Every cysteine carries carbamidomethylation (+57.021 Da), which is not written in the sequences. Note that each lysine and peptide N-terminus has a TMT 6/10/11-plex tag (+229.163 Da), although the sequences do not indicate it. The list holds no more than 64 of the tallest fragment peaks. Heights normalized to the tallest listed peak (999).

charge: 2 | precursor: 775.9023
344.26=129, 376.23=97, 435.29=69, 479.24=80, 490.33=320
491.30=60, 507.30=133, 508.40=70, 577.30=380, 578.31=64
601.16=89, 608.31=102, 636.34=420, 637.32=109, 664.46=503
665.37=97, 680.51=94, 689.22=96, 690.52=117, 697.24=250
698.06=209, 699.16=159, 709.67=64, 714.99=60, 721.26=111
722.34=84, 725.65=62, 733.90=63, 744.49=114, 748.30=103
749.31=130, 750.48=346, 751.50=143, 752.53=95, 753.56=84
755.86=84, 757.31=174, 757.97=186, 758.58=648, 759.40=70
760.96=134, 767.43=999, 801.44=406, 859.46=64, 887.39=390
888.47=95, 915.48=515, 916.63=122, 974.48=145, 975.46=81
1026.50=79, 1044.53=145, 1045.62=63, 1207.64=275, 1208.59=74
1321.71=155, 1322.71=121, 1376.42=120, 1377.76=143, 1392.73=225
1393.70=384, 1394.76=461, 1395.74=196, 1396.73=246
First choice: NYENHSSGGK (99%)
Chemical formula: C60[13C]8H105N17[15N]2O22 | Monoisotopic mass: 1549.7891 Da | Matched intensity: 46% | Bond coverage: 8 of 9 | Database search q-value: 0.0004 | From protein: Cell surface hyaluronidase CEMIP2 (CEMIP2, Q9UHN6) | Protein positions: 367-376 | Organism: Homo sapiens
Annotation:
ion	m/z
y1 +K	376.23
y3 +GG	490.33
y4 +S	577.30
y5 +S	664.46
y6 +H	801.44
y7 +N	915.48
y8 +E	1044.53
y9 +Y	1207.64
b1 +N	344.26
b2 +Y	507.30
b3 +E	636.34
b4 +N	750.48
b5 +H	887.39
b6 +S	974.48
y8-18	1026.50
b5-18^2	435.29
a2	479.24
a3	608.31
a5	859.46
y3 M+1	491.30
y4 M+1	578.31
b3 M+1	637.32
y5 M+1	665.37
b4 M+1	751.50
b5 M+1	888.47
y7 M+1	916.63
b6 M+1	975.46
y8 M+1	1045.62
y9 M+1	1208.59

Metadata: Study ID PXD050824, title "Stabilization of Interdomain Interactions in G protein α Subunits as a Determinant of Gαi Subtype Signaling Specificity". The sample was prepared from Homo sapiens. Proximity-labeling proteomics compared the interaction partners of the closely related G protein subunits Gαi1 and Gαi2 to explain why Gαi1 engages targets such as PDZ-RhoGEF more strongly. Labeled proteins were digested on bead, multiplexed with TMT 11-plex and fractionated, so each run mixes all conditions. On-bead tryptic digestion of proximity-labeled proteins, TMT 11-plex labeling, high-pH reversed-phase fractionation into eight fractions; nanoLC C18 50 cm, Orbitrap Fusion with multinotch SPS-MS3 quantitation. The protease here was trypsin. How were the spectra acquired? On Orbitrap Fusion, using CID. Low-resolution MS/MS; allow 0.5 m/z on fragment masses.